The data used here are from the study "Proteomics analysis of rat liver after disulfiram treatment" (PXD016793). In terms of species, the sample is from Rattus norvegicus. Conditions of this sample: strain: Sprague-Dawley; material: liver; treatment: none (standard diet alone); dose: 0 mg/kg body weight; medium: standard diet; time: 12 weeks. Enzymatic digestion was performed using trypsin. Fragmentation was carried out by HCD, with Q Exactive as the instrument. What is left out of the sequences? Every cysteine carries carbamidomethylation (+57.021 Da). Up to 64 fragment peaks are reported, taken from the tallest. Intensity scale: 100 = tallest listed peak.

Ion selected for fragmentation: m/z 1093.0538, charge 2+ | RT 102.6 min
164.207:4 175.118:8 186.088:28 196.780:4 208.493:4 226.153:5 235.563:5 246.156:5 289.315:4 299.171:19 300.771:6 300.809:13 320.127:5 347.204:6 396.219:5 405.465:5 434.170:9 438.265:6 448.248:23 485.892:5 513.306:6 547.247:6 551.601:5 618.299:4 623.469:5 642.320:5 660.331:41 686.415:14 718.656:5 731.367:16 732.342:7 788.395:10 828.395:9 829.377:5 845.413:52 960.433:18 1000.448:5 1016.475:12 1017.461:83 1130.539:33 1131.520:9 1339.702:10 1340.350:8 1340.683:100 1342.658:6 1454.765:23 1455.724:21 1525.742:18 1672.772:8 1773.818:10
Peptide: GQILTM(ox)ANPIIGN(deam)GGAPDTTAR
Match confidence: very likely, 95%
Chemical formula: C91H153N27O33S; Calculated mass: 2184.0845 Da; Cleavages seen: 17 of 21; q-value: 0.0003; Protein: Carbamoyl-phosphate synthase [ammonia], mitochondrial (Cps1, P07756); Protein positions: 91-112; Precursor neutral mass: 2184.093 Da; Residues whose order the peaks leave open: G1-Q2, P9-I10, G15-A16, P17-D18
Peak labels:
175.118 y1
246.156 y2
347.204 y3
448.248 y4
788.395 y8
960.433 y10
1017.461 y11
1130.539 y12
1672.772 y17
1773.818 y18
186.088 b2
299.171 b3
513.306 b5
660.331 b6
731.367 b7
845.413 b8
1340.683 b13
1525.742 b16
1000.448 y11-NH3
642.320 b6-H2O
828.395 b8-NH3
320.127 int(TM(ox)A)
396.219 int(ANPI)
434.170 int(TM(ox)AN)